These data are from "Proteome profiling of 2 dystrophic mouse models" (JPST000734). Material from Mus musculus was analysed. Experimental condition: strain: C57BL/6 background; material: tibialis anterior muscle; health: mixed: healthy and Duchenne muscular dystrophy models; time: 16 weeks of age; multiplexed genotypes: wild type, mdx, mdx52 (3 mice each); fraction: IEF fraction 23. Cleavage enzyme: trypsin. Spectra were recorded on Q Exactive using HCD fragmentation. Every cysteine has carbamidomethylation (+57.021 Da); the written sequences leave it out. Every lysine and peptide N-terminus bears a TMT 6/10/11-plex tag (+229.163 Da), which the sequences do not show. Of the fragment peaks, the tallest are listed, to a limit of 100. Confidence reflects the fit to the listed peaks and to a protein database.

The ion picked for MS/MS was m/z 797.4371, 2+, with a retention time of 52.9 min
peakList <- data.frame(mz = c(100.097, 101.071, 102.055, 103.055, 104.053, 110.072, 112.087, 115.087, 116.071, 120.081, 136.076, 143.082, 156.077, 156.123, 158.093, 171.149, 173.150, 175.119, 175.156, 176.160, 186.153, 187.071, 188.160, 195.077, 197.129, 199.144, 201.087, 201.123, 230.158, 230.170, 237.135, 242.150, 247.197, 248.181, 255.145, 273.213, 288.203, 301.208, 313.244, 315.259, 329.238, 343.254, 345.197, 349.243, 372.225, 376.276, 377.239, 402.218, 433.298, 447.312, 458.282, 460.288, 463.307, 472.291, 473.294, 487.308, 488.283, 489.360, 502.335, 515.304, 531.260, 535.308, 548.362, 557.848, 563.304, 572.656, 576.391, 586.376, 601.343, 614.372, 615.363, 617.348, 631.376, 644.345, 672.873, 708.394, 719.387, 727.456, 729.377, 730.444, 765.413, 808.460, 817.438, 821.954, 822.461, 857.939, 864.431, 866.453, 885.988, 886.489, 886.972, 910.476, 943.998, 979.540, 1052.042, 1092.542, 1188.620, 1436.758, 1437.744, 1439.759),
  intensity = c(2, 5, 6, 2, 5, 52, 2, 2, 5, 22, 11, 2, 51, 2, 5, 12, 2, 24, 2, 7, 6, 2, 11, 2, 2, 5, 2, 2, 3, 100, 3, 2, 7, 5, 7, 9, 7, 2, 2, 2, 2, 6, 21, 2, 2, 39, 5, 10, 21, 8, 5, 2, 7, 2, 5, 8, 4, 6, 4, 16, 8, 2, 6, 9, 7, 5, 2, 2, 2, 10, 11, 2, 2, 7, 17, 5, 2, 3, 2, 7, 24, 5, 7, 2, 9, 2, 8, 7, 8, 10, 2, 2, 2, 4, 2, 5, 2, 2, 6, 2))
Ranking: {"FGEVSDVEIITR": 0.90}
Mods: only the fixed ones
Monoisotopic mass: 1592.8613 Da
Share of listed intensity explained: 25%
Backbone bonds with an ion: 6 of 11
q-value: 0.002
Protein: Nucleolar protein 8 (Nol8, Q3UHX0)
Location: 31-42
Organism: Mus musculus
Assignments: 102.055 = imm(E), 112.087 = imm(R-NH3), 120.081 = imm(F), 158.093 = y1-NH3, 175.119 = y1, 230.170 = whole tag, 349.243 = a1, 372.225 = y3-NH3, 377.239 = b1, 502.335 = y4, 535.308 = a3, 563.304 = b3, 631.376 = y5, 730.444 = y6, 864.431 = b6, 1092.542 = b8